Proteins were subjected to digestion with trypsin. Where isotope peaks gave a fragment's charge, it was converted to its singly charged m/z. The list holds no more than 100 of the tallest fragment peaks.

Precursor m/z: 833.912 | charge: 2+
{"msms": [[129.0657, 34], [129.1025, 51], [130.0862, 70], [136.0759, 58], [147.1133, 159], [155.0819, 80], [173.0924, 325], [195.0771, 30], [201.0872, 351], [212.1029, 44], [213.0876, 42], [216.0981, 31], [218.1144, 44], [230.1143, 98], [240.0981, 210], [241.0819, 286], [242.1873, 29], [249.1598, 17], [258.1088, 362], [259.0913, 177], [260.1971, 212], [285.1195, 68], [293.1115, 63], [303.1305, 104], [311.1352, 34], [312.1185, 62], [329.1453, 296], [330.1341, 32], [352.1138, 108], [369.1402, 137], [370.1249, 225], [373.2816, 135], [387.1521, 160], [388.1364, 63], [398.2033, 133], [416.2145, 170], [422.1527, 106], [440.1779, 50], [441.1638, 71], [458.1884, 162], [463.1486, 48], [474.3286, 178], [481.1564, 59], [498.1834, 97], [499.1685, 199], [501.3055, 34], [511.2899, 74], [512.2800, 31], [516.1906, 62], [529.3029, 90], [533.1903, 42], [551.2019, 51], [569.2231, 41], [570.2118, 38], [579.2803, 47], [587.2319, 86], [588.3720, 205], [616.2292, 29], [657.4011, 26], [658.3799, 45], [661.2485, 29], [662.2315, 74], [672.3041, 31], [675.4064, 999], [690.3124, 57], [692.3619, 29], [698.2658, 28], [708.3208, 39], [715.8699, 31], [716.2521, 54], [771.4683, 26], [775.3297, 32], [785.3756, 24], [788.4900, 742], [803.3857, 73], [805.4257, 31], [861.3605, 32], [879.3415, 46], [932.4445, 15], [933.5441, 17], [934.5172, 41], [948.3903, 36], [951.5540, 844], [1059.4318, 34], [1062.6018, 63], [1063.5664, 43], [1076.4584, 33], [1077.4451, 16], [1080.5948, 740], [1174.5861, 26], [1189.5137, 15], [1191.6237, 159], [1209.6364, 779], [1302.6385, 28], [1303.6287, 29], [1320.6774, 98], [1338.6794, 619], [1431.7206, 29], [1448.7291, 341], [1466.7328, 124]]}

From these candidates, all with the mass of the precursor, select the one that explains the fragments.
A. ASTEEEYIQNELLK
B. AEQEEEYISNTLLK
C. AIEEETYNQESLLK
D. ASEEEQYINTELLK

Answer B: AEQEEEYISNTLLK. Per candidate, the matched b and y ions number 3 for A, 17 for B, 3 for C and 3 for D.

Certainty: very high
Assigned peaks: {"147.1133": "y1", "260.1971": "y2", "373.2816": "y3", "474.3286": "y4", "588.3720": "y5", "675.4064": "y6", "788.4900": "y7", "951.5540": "y8", "1080.5948": "y9", "1209.6364": "y10", "1338.6794": "y11", "1466.7328": "y12", "201.0872": "b2", "329.1453": "b3", "458.1884": "b4", "587.2319": "b5", "879.3415": "b7", "129.1025": "y1-H2O", "130.0862": "y1-NH3", "242.1873": "y2-H2O", "658.3799": "y6-NH3", "771.4683": "y7-NH3", "933.5441": "y8-H2O", "934.5172": "y8-NH3", "1063.5664": "y9-NH3", "1191.6237": "y10-H2O", "1320.6774": "y11-H2O", "1448.7291": "y12-H2O", "311.1352": "b3-H2O", "312.1185": "b3-NH3", "440.1779": "b4-H2O", "441.1638": "b4-NH3", "569.2231": "b5-H2O", "698.2658": "b6-H2O", "173.0924": "a2", "216.0981": "internal-NT", "230.1143": "internal-EQ-CO", "240.0981": "internal-EQ-H2O", "241.0819": "internal-EE-H2O", "258.1088": "internal-EQ", "259.0913": "internal-EE", "285.1195": "internal-SNT-H2O", "293.1115": "internal-EY", "303.1305": "internal-SNT", "369.1402": "internal-EQE-H2O", "370.1249": "internal-EEE-H2O", "387.1521": "internal-EQE", "388.1364": "internal-EEE", "416.2145": "internal-ISNT", "516.1906": "internal-EQEE", "551.2019": "internal-EEEY", "136.0759": "immonium Y"}